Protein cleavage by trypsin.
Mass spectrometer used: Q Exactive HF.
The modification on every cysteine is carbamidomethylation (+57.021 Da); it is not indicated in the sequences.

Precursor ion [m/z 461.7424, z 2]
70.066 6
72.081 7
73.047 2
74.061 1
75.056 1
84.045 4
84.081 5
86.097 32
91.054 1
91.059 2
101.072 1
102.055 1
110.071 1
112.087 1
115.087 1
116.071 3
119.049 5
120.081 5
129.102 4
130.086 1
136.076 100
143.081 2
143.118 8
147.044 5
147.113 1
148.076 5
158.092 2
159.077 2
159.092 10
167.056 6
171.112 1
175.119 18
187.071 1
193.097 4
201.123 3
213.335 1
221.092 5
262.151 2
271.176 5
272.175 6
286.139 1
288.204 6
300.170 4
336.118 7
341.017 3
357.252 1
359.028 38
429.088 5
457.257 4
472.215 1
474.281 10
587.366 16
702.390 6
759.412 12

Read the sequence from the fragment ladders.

Neutral precursor mass: 921.470 Da, from m/z 461.7424 at charge 2+.

Beginning at water plus a proton (19.018), read the y ions from the C-terminus:
y1 175.119: +156.101 = R
y2 288.204: +113.085 = L/I
y3 474.281: +186.077 = W
y4 587.366: +113.085 = L/I
y5 702.390: +115.024 = D
y6 759.412: +57.022 = G
Last y ion to MH+: 163.07 = Y

b ladder from the N-terminus, baseline proton = 1.007:
b2 221.092: +220.085 = a gap that may be G + Y (this step gives no order)
b3 336.118: +115.026 = D

Sequence matched: YGDIWLR (theoretical mass 921.471 Da). These steps cannot tell L from I.

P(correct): 0.99
Peak annotations:
| m/z | ion |
|---|---|
| 136.076 | immonium Y |
| 86.097 | immonium L/I |
| 175.119 | y1 |
| 587.366 | y4 |
| 759.412 | y6 |
| 474.281 | y3 |
| 159.092 | immonium W |
| 336.118 | b3 |
| 702.390 | y5 |
| 272.175 | internal IW-28 |
| 288.204 | y2 |
| 221.092 | b2 |
| 271.176 | y2-17 |
| 193.097 | a2 |
| 300.170 | internal IW |
| 457.257 | y3-17 |
| 158.092 | y1-17 |
| 286.139 | internal GDI |
| 112.087 | immonium R-17 |
| 472.215 | internal GDIW |